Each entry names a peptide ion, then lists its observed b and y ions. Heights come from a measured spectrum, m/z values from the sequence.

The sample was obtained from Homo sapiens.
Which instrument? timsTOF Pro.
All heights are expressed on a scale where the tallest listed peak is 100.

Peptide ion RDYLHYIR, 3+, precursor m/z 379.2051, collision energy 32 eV
```text
> m/z 272.1353 | i 100 | ion b2
> m/z 451.2664 | i 99 | ion y3
> m/z 588.3253 | i 88 | ion y4
> m/z 288.2030 | i 75 | ion y2
> m/z 548.2827 | i 74 | ion b4
> m/z 435.1987 | i 62 | ion b3
```

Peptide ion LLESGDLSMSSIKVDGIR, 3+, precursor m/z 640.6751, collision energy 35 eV
```text
> m/z 653.3634 | i 100 | ion y12^2
> m/z 553.3054 | i 99 | ion y10^2
> m/z 739.3876 | i 98 | ion y14^2
> m/z 559.3198 | i 96 | ion y5
> m/z 596.8214 | i 90 | ion y11^2
> m/z 887.5309 | i 82 | ion y8
> m/z 1105.6034 | i 80 | ion y10
> m/z 847.4249 | i 66 | ion y16^2
> m/z 345.2245 | i 66 | ion y3
> m/z 687.4148 | i 61 | ion y6
> m/z 1192.6354 | i 58 | ion y11
> m/z 782.9036 | i 57 | ion y15^2
> m/z 356.2180 | i 52 | ion b3
> m/z 974.5629 | i 48 | ion y9
> m/z 903.9669 | i 48 | ion y17^2
> m/z 460.2514 | i 47 | ion y4
> m/z 1305.7195 | i 22 | ion y12
> m/z 800.4988 | i 18 | ion y7
```

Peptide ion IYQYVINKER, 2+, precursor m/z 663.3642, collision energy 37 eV
```text
> m/z 758.4519 | i 100 | ion y6
> m/z 659.3835 | i 62 | ion y5
> m/z 405.2133 | i 51 | ion b3
> m/z 1049.5739 | i 48 | ion y8
> m/z 921.5153 | i 44 | ion y7
> m/z 432.2565 | i 43 | ion y3
> m/z 546.2994 | i 36 | ion y4
> m/z 277.1547 | i 28 | ion b2
> m/z 568.2766 | i 20 | ion b4
```

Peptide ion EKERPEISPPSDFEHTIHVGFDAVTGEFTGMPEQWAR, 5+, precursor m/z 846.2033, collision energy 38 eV
```text
> m/z 393.6983 | i 100 | ion y6^2
> m/z 533.7800 | i 90 | ion b9^2
> m/z 611.7873 | i 70 | ion y10^2
> m/z 459.2185 | i 69 | ion y7^2
> m/z 821.3914 | i 69 | ion b14^2
> m/z 683.3359 | i 68 | ion b12^2
> m/z 786.3893 | i 68 | ion y6
> m/z 538.2531 | i 59 | ion y9^2
> m/z 940.4447 | i 58 | ion b16^2
> m/z 974.4512 | i 55 | ion y8
> m/z 432.2354 | i 52 | ion y3
> m/z 1075.4989 | i 47 | ion y9
> m/z 969.5000 | i 44 | ion b8
> m/z 543.2885 | i 38 | ion b4
> m/z 917.4298 | i 32 | ion y7
> m/z 560.2939 | i 18 | ion y4
> m/z 1066.5527 | i 10 | ion b9
> m/z 1608.7476 | i 7 | ion y14
```

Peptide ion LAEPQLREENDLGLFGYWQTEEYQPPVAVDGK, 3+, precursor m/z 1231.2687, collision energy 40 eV
```text
> m/z 1057.4969 | i 100 | ion y18^2
> m/z 1066.5260 | i 99 | ion b18^2
> m/z 1310.1217 | i 99 | ion b22^2
> m/z 1432.6954 | i 95 | ion y13
> m/z 1180.5957 | i 91 | ion b10
> m/z 1455.6827 | i 78 | ion b24^2
> m/z 489.2668 | i 75 | ion y5
> m/z 910.4993 | i 54 | ion y9
> m/z 782.4407 | i 52 | ion y8
```

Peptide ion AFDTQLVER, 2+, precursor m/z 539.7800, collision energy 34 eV
```text
> m/z 745.4203 | i 100 | ion y6
> m/z 334.1397 | i 99 | ion b3
> m/z 304.1616 | i 66 | ion y2
> m/z 516.3140 | i 42 | ion y4
> m/z 1007.5156 | i 40 | ion y8
> m/z 403.2299 | i 39 | ion y3
> m/z 644.3726 | i 29 | ion y5
> m/z 860.4472 | i 17 | ion y7
> m/z 563.2460 | i 7 | ion b5
```

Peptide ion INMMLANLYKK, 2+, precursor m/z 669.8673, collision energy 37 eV
```text
> m/z 359.1747 | i 100 | ion b3
> m/z 1111.6002 | i 85 | ion y9
> m/z 849.5193 | i 83 | ion y7
> m/z 490.2152 | i 73 | ion b4
> m/z 736.4352 | i 68 | ion y6
> m/z 980.5598 | i 61 | ion y8
> m/z 665.3981 | i 36 | ion y5
> m/z 674.3364 | i 32 | ion b6
```

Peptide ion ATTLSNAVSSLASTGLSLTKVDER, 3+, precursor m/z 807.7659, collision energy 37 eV
```text
> m/z 832.4467 | i 100 | ion y16^2
> m/z 653.3541 | i 53 | ion y12^2
> m/z 881.9809 | i 53 | ion y17^2
> m/z 1074.5790 | i 51 | ion y21^2
> m/z 474.2558 | i 50 | ion b5
> m/z 788.9307 | i 50 | ion y15^2
> m/z 917.4995 | i 47 | ion y18^2
> m/z 747.3995 | i 46 | ion y6
> m/z 688.8726 | i 45 | ion y13^2
> m/z 474.2614 | i 43 | ion y8^2
> m/z 304.1616 | i 35 | ion y2
> m/z 758.4043 | i 34 | ion b8
> m/z 419.1885 | i 31 | ion y3
> m/z 947.5156 | i 31 | ion y8
> m/z 1018.0369 | i 31 | ion y20^2
> m/z 588.2988 | i 30 | ion b6
> m/z 659.3359 | i 30 | ion b7
> m/z 952.5204 | i 29 | ion b20^2
> m/z 646.3519 | i 27 | ion y5
> m/z 387.2238 | i 25 | ion b4
> m/z 1305.7009 | i 25 | ion y12
> m/z 1663.8861 | i 22 | ion y16
> m/z 860.4836 | i 22 | ion y7
> m/z 932.4683 | i 18 | ion b10
> m/z 974.5209 | i 6 | ion y19^2
```

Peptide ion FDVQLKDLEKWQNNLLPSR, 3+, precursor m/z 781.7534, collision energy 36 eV
```text
> m/z 701.8719 | i 100 | ion b11^2
> m/z 927.5153 | i 82 | ion y15^2
> m/z 870.9732 | i 81 | ion y14^2
> m/z 564.3015 | i 71 | ion y9^2
> m/z 699.4148 | i 69 | ion y6
> m/z 585.3719 | i 68 | ion y5
> m/z 749.4122 | i 68 | ion y12^2
> m/z 765.9012 | i 66 | ion b12^2
> m/z 603.3137 | i 54 | ion b5
> m/z 359.2037 | i 53 | ion y3
> m/z 608.8323 | i 53 | ion b10^2
> m/z 472.2878 | i 51 | ion y4
> m/z 490.2296 | i 50 | ion b4
> m/z 628.3489 | i 47 | ion y10^2
> m/z 813.4577 | i 47 | ion y7
> m/z 959.5197 | i 46 | ion b8
> m/z 991.5446 | i 42 | ion y16^2
> m/z 846.4356 | i 40 | ion b7
> m/z 936.4861 | i 33 | ion b15^2
> m/z 941.5163 | i 32 | ion y8
> m/z 1088.5623 | i 27 | ion b9
> m/z 1127.5956 | i 26 | ion y9
> m/z 1402.7366 | i 26 | ion b11
> m/z 806.9257 | i 25 | ion y13^2
> m/z 731.4086 | i 23 | ion b6
> m/z 1216.6572 | i 9 | ion b10
```

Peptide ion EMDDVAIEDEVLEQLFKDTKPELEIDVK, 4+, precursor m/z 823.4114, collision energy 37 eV
```text
> m/z 1194.6309 | i 100 | ion y20^2
> m/z 901.9985 | i 78 | ion y15^2
> m/z 942.5142 | i 72 | ion y8
> m/z 535.8082 | i 64 | ion y9^2
> m/z 1023.0619 | i 63 | ion y17^2
> m/z 361.2082 | i 59 | ion y3
> m/z 774.3339 | i 59 | ion b7
> m/z 781.4272 | i 53 | ion y13^2
> m/z 491.1442 | i 52 | ion b4
> m/z 376.1173 | i 46 | ion b3
> m/z 966.5198 | i 46 | ion y16^2
> m/z 261.0904 | i 43 | ion b2
> m/z 1137.1174 | i 42 | ion y19^2
> m/z 845.4615 | i 42 | ion y7
> m/z 586.3321 | i 41 | ion y10^2
> m/z 837.9693 | i 39 | ion y14^2
> m/z 1171.6569 | i 38 | ion y10
> m/z 474.2922 | i 36 | ion y4
> m/z 1072.5961 | i 35 | ion y18^2
> m/z 246.1812 | i 35 | ion y2
> m/z 643.8455 | i 33 | ion y11^2
> m/z 1351.2128 | i 33 | ion y23^2
> m/z 661.2498 | i 31 | ion b6
> m/z 707.8930 | i 31 | ion y12^2
> m/z 1246.5144 | i 29 | ion b11
> m/z 590.2126 | i 28 | ion b5
> m/z 716.4189 | i 27 | ion y6
> m/z 1286.6838 | i 23 | ion y11
> m/z 471.7608 | i 19 | ion y8^2
> m/z 903.3764 | i 18 | ion b8
> m/z 1259.1521 | i 18 | ion y21^2
> m/z 1315.6942 | i 17 | ion y22^2
> m/z 603.3348 | i 11 | ion y5
```

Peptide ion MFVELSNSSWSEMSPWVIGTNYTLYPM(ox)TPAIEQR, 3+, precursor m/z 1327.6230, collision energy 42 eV
```text
> m/z 1268.5616 | i 100 | ion b11
> m/z 1058.5299 | i 97 | ion y9
> m/z 992.4958 | i 88 | ion y17^2
> m/z 529.7686 | i 84 | ion y9^2
> m/z 1183.5961 | i 83 | ion y20^2
> m/z 1227.1121 | i 80 | ion y21^2
> m/z 935.9539 | i 70 | ion y16^2
> m/z 432.2201 | i 68 | ion y3
> m/z 718.3661 | i 64 | ion y12^2
> m/z 821.3862 | i 63 | ion b7
> m/z 814.4418 | i 59 | ion y7
> m/z 545.3042 | i 56 | ion y4
> m/z 611.3002 | i 48 | ion y10^2
> m/z 1493.7094 | i 33 | ion y25^2
> m/z 1221.5933 | i 26 | ion y10
> m/z 620.3112 | i 25 | ion b5
> m/z 1334.6772 | i 20 | ion y11
> m/z 908.4182 | i 9 | ion b8
```

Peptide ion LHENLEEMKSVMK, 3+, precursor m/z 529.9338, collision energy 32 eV
```text
> m/z 736.3624 | i 100 | ion b6
> m/z 278.1533 | i 85 | ion y2
> m/z 494.2358 | i 64 | ion b4
> m/z 251.1503 | i 54 | ion b2
> m/z 607.3198 | i 47 | ion b5
> m/z 592.3487 | i 46 | ion y5
> m/z 464.2537 | i 34 | ion y4
> m/z 723.3892 | i 32 | ion y6
> m/z 865.4050 | i 28 | ion b7
> m/z 981.4744 | i 24 | ion y8
> m/z 852.4318 | i 15 | ion y7
```

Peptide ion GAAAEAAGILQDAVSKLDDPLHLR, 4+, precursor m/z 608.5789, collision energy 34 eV
```text
> m/z 635.3987 | i 100 | ion y5
> m/z 803.9310 | i 71 | ion y14^2
> m/z 646.8697 | i 55 | ion y11^2
> m/z 682.3882 | i 46 | ion y12^2
> m/z 739.9017 | i 43 | ion y13^2
> m/z 471.2198 | i 41 | ion b6
> m/z 860.4730 | i 40 | ion y15^2
> m/z 945.5258 | i 35 | ion y17^2
> m/z 865.4526 | i 34 | ion y7
> m/z 400.1827 | i 33 | ion b5
> m/z 712.3624 | i 33 | ion b9
> m/z 1106.6317 | i 33 | ion y9
> m/z 750.4257 | i 27 | ion y6
> m/z 981.0444 | i 24 | ion y18^2
> m/z 425.2619 | i 21 | ion y3
> m/z 1193.6637 | i 20 | ion y10
> m/z 978.5367 | i 18 | ion y8
> m/z 1068.5320 | i 9 | ion b12
> m/z 597.3355 | i 6 | ion y10^2
```